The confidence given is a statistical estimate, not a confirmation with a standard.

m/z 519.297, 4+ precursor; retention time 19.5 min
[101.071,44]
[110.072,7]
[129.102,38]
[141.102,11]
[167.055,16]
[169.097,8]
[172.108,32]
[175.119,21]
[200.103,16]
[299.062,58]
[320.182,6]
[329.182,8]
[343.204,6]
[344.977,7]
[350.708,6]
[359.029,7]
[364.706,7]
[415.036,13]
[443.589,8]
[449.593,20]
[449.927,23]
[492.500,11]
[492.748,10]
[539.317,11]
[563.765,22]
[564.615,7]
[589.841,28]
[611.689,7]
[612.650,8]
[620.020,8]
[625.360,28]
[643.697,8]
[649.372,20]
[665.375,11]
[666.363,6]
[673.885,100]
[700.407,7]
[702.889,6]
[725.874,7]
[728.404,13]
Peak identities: no ion series assigned
Candidate peptides: no reliable match

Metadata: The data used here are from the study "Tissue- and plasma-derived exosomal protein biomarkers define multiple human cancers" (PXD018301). The study's record names Homo sapiens and Mus musculus. Sample details: strain: 4T1 (breast cancer cell line); material: exosomes from cell culture supernatant; extract: sequential ultracentrifugation, tryptic digest. Proteolytic enzyme: trypsin. Frag. method: HCD.